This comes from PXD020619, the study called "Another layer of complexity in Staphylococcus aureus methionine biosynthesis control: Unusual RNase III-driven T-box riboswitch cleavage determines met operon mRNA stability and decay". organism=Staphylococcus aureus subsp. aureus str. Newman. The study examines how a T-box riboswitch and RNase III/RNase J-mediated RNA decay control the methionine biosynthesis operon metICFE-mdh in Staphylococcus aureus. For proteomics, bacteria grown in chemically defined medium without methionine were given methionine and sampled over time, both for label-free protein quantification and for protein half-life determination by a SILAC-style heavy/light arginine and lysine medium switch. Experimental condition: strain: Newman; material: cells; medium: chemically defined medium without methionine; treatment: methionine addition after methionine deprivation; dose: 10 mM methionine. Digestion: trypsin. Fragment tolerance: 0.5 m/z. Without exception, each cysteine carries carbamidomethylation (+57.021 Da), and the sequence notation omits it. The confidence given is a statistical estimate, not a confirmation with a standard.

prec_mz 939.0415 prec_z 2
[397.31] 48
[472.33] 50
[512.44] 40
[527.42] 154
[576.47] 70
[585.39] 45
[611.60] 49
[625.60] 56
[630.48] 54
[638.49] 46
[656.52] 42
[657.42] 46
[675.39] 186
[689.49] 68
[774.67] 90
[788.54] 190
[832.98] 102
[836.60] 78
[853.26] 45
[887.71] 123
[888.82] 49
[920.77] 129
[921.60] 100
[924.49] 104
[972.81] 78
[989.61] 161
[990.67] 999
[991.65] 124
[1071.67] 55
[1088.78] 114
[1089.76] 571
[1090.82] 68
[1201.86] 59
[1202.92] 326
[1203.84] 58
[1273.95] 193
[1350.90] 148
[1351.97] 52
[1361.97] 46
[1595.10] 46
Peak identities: {"527.42": "y4", "656.52": "y5", "990.67": "y8", "1089.76": "y9", "1202.92": "y10", "1273.95": "y11", "832.98": "y14++", "675.39": "b6", "788.54": "b7", "887.71": "b8", "611.60": "b11++", "1350.90": "b12", "1595.10": "b14", "638.49": "y5-H2O", "774.67": "y6-H2O", "972.81": "y8-H2O", "1071.67": "y9-H2O", "657.42": "b6-H2O", "576.47": "a5", "888.82": "b8 13C", "991.65": "y8 13C", "1090.82": "y9 13C", "1351.97": "b12 13C"}
What it could be:
1) VLYDLAIVPTK(+8)EPFQK(+8) (confidence 99%)
Mods: a heavy SILAC label on K11 and a heavy SILAC label on K16 | Monoisotopic mass: 1876.0681 Da | Precursor error: +0.2 ppm | Explained intensity: 75% | Bonds covered: 8 of 15 | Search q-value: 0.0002 | Protein: Leucine--tRNA ligase (leuS, A6QHU1) | Stretches of unproven order: V1-L2, Y3-L5, P9-K11, P13-F14, Q15-K16